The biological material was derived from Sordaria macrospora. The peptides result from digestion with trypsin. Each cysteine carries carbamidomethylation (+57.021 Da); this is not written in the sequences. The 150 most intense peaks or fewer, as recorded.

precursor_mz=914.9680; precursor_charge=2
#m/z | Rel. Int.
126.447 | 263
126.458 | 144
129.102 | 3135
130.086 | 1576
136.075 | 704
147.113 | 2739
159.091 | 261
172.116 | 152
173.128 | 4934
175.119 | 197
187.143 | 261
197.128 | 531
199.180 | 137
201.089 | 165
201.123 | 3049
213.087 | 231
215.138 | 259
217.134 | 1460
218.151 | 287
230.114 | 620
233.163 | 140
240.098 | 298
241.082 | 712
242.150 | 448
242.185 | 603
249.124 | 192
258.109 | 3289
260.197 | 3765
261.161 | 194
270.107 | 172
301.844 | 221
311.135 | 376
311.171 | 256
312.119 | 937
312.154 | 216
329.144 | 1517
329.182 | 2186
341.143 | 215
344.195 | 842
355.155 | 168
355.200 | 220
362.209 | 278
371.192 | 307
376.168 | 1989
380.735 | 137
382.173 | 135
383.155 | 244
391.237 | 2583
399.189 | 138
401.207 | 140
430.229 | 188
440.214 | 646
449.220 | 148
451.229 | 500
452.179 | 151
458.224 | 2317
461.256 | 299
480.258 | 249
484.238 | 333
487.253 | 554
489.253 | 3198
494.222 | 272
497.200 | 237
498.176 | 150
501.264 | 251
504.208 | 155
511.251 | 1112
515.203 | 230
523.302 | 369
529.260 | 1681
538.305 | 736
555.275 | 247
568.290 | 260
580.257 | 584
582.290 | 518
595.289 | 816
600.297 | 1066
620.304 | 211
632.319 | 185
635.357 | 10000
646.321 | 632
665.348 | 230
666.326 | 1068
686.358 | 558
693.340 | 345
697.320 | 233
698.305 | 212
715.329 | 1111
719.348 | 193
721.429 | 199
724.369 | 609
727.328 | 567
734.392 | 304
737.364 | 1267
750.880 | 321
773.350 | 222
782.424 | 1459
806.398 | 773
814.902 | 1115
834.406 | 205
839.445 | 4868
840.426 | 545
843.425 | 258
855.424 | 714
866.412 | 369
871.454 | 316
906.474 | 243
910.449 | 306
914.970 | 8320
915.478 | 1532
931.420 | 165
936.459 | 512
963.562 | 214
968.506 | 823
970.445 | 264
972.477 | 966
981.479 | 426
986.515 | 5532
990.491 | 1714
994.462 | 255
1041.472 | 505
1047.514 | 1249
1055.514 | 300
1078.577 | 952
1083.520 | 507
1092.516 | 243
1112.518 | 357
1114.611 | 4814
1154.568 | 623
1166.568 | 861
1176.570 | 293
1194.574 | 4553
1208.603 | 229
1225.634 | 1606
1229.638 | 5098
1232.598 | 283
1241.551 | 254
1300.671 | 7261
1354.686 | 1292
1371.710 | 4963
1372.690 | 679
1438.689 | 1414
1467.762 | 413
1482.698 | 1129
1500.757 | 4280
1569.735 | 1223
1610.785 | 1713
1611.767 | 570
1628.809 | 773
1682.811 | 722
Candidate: SLQEAADKFGFPFMLK (very strong, 99%)
Elemental formula: C86H129N19O23S; Bond coverage: 15 of 15; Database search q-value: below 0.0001; Protein match: Phosphoribosylaminoimidazole carboxylase (SMACR_02914, A0A8S9A0F3); Species: Sordaria macrospora
Fragment assignments:
635.357	y5
914.970	precursor++
1300.671	y11
986.515	y8
1229.638	y10
1371.710	y12
173.128	a2
839.445	y7
1114.611	y9
1194.574	b11
1500.757	y13
260.197	y2
258.109	int QE
489.253	int PFML
129.102	y1-H2O
201.123	b2
147.113	y1
391.237	y3
458.224	b4
329.182	b3
376.168	int PFM
990.491	b9
1610.785	y14-H2O
529.260	b5
130.086	y1-NH3
915.478	precursor++ M+1
329.144	int QEA
782.424	y6
1438.689	b13
1354.686	y12-NH3
1047.514	b10
1569.735	b14
814.902	y14++
511.251	b5-H2O
715.329	b7
600.297	b6
972.477	b9-H2O
806.398	y14-NH3++
1628.809	y14
538.305	y4
1682.811	b15
440.214	b4-H2O
646.321	b12++
230.114	int QE-CO
242.185	y2-H2O
1611.767	y14-NH3
686.358	y12++
582.290	b6-H2O
242.150	int LQ
311.135	int QEA-H2O
750.880	y13++
871.454	y15++
371.192	int LQE
240.098	int QE-H2O
1176.570	b11-H2O
843.425	b8
311.171	b3-H2O
501.264	a5
480.258	int KFGF
697.320	b7-H2O
312.154	b3-NH3
698.305	b7-NH3
430.229	a4
201.089	int EA
449.220	int FGFP